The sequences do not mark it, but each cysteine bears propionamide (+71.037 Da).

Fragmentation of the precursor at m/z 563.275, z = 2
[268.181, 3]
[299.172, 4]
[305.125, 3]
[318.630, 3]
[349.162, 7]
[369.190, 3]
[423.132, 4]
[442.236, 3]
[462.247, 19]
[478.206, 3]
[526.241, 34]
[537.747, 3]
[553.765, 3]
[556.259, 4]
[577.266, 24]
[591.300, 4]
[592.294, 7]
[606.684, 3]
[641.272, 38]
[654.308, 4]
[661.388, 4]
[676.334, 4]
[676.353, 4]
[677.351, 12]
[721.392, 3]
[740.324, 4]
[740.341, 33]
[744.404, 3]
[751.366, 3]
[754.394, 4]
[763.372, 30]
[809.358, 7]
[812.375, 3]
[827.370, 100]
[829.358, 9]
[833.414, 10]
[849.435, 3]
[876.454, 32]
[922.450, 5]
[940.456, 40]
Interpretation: GQISVDGFM(ox)R - 99%
Modified residues: oxidation on M9 | Elemental formula: C47H76N14O16S | Matched intensity: 71% | Bond coverage: 5 of 9 | Precursor neutral mass: 1124.535 Da
Interpreted peaks:
m/z 299.17: b3
m/z 305.13: y2-NH3
m/z 462.25: y4-CH4SO
m/z 526.24: y4
m/z 641.27: y5
m/z 740.34: y6
m/z 763.37: y7-CH4SO
m/z 809.36: y7-H2O
m/z 827.37: y7
m/z 876.45: y8-CH4SO
m/z 922.45: y8-H2O
m/z 940.46: y8

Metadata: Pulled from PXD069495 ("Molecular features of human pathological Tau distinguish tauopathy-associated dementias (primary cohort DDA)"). Organism: Homo sapiens. Proteins were cut into peptides with trypsin. Spectra were acquired on timsTOF Pro.